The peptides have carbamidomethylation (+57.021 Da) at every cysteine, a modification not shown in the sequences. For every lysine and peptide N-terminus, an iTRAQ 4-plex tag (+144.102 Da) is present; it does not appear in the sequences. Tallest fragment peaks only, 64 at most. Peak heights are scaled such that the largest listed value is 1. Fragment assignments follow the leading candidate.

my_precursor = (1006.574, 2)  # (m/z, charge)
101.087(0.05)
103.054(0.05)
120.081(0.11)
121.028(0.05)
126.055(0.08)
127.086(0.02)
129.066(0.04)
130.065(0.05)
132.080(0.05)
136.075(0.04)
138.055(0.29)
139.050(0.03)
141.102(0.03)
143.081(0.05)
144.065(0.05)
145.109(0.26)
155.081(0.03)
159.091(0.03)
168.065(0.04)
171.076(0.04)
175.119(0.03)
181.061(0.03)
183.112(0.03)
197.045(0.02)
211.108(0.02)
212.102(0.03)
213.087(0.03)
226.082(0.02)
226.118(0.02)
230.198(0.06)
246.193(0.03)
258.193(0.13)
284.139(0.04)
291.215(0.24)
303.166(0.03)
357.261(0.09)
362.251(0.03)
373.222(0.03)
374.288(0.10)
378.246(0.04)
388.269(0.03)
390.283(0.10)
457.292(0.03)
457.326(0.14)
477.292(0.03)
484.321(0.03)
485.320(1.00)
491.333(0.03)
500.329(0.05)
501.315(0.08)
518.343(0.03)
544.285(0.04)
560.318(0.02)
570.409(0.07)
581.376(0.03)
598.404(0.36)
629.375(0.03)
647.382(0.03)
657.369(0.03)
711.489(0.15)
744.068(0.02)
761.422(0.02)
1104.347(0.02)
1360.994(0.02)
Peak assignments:
- 291.215: y1 +K
- 390.283: y2 +V
- 518.343: y3 +Q
- 647.382: y4 +E
- 761.422: y5 +N
- 258.193: b1 +I
- 357.261: b2 +V
- 485.320: b3 +Q
- 598.404: b4 +I
- 711.489: b5 +L
- 500.329: y3-H2O
- 501.315: y3-NH3
- 629.375: y4-H2O
- 581.376: b4-NH3
- 230.198: a1
- 457.326: a3
- 570.409: a4
- 284.139: int(PW)
- 159.091: Imm-W
- 145.109: tag ion
Peptide: IVQILPWEQNEQVK
Confidence: 99%
Other contenders: none in contention
Modified residues: only the fixed ones
Formula: C87[13C]6H150N22[15N]2O25
Calculated monoisotopic mass: 2011.1346 Da
Intensity explained: 61%
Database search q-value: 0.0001
From protein: Apolipoprotein B-100 (APOB, P04114)
Protein's organism: Homo sapiens
Order not shown by the fragments: P6-Q9

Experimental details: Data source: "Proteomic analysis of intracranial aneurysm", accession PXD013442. The sample was taken from Homo sapiens. Conditions of this sample: material: brain vessel tissue; groups in itraq mix: control and three intracranial aneurysm subgroups (pooled). Proteins were subjected to digestion with trypsin. Data were collected with HCD fragmentation on LTQ Orbitrap.